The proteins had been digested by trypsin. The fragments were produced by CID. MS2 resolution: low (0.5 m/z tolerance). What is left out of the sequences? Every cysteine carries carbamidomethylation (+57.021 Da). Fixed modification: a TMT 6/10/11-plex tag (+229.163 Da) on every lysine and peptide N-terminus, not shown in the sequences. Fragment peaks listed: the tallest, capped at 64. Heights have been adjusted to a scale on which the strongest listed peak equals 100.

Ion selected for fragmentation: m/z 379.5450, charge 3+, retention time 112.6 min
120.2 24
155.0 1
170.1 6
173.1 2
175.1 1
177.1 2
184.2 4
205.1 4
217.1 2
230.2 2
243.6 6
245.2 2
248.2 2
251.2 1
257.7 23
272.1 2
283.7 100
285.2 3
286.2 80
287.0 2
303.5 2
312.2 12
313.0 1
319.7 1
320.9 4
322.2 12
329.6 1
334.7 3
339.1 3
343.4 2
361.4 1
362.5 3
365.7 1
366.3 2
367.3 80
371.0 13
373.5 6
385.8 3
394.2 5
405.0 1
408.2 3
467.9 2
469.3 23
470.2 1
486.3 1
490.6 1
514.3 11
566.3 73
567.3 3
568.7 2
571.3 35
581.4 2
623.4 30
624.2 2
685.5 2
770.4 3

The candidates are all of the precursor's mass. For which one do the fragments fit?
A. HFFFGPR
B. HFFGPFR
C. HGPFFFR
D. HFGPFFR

HFGPFFR, candidate D. b and y ions matched in the spectrum: 12 for A, 11 for B, 9 for C and 17 for D.

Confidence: 0.99
Explained peaks: {"y2": 322.2, "y3": 469.3, "y4": 566.3, "y4^2": 283.7, "y5": 623.4, "y5^2": 312.2, "y6": 770.4, "y6^2": 385.8, "b1": 367.3, "b1^2": 184.2, "b2": 514.3, "b2^2": 257.7, "b3": 571.3, "b3^2": 286.2, "b4^2": 334.7, "b5^2": 408.2, "parent-18^3": 373.5, "Imm-F": 120.2, "y3+i": 470.2, "y4+i": 567.3, "y5+i": 624.2}